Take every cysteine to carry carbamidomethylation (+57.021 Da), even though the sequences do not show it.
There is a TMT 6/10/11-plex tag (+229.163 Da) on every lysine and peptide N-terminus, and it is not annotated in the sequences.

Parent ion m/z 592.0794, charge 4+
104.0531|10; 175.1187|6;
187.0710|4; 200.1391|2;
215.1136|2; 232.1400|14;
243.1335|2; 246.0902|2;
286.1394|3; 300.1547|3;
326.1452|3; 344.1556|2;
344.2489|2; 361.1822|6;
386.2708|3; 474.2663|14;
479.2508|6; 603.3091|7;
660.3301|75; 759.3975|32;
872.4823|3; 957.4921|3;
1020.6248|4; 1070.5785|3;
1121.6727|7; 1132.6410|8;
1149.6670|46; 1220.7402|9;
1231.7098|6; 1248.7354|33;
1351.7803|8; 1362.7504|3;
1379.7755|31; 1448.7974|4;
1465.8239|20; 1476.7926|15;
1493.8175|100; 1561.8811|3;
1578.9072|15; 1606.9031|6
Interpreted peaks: 104.05 M immonium | 175.12 y1 | 187.07 int GE | 215.11 y2-NH3 | 232.14 y2 | 243.13 int EI | 246.09 int MN | 286.14 int VGE | 300.15 int VAE | 344.16 y3-NH3 | 361.18 y3 | 386.27 b1 | 474.27 y4 | 603.31 y5 | 660.33 y6 | 759.40 y7 | 872.48 y8 | 1020.62 b7 | 1121.67 a8 | 1132.64 b8-NH3 | 1149.67 b8 | 1220.74 a9 | 1231.71 b9-NH3 | 1248.74 b9 | 1351.78 a10 | 1362.75 b10-NH3 | 1379.78 b10 | 1465.82 a11 | 1476.79 b11-NH3 | 1493.82 b11 | 1578.91 a12 | 1606.90 b12
Top candidate: RPRPNVAEVMNIVGEIEGR [99%]
Formula: C98[13C]4H174N31[15N]O30S | Calculated mass: 2364.2899 Da | Mass error: -0.6 ppm | Intensity explained: 95% | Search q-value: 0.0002 | Precursor neutral mass: 2364.288 Da | Residues the ladder does not order: P2-A7

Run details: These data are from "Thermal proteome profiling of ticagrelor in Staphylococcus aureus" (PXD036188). Source organism: Staphylococcus aureus. Sample conditions: tmt mix: ticagrelor doses and temperatures (2D thermal proteome profiling). Enzyme: trypsin. The instrument was Q Exactive.